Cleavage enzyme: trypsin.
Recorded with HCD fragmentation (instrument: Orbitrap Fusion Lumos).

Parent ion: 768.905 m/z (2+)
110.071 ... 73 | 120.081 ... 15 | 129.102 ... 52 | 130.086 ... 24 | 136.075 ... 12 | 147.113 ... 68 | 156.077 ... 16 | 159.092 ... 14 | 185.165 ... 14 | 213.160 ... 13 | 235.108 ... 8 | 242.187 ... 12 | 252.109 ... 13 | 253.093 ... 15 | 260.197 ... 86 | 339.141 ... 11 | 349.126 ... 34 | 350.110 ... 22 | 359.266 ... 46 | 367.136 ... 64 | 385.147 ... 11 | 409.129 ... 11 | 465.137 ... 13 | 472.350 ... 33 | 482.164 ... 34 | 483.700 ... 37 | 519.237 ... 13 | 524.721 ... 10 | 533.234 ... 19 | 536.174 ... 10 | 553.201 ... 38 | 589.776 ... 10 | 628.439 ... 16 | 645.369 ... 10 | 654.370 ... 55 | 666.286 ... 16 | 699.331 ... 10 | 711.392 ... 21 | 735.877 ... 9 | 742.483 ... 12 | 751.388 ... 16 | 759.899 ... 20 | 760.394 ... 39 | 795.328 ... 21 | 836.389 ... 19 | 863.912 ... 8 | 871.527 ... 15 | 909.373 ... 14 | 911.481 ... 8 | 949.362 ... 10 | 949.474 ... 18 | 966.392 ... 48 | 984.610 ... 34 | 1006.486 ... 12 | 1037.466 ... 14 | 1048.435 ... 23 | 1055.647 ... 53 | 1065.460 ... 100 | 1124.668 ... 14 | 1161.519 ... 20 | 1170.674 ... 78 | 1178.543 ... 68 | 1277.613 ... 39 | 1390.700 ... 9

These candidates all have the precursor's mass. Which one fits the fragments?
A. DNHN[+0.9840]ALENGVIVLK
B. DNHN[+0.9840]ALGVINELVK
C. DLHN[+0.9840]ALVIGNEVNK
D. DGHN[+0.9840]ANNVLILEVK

A: DNHN[+0.9840]ALENGVIVLK. Count of matched b and y ions: 26 for A, 15 for B, 3 for C and 3 for D.

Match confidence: very high, 99%
Fragment annotation:
147.113  y1 +K
260.197  y2 +L
359.266  y3 +V
472.350  y4 +I
628.439  y6 +GV
742.483  y7 +N
871.527  y8 +E
984.610  y9 +L
1055.647  y10 +A
1170.674  y11 +N[+0.9840]
654.370  y12^2 +H
711.392  y13^2 +N
367.136  b3 +DNH
482.164  b4 +N[+0.9840]
553.201  b5 +A
666.286  b6 +L
795.328  b7 +E
909.373  b8 +N
966.392  b9 +G
483.700  b9^2
1065.460  b10 +V
533.234  b10^2
1178.543  b11 +I
589.776  b11^2
1277.613  b12 +V
1390.700  b13 +L
129.102  y1-H2O
130.086  y1-NH3
242.187  y2-H2O
645.369  y12-H2O^2
349.126  b3-H2O
350.110  b3-NH3
465.137  b4-NH3
536.174  b5-NH3
949.362  b9-NH3
1048.435  b10-NH3
524.721  b10-NH3^2
1161.519  b11-NH3
339.141  a3
1037.466  a10
759.899  precursor-H2O^2
760.394  precursor-NH3^2
185.165  VI-CO internal
213.160  VI internal
252.109  NH internal
253.093  HN[+0.9840] internal
110.071  Imm-H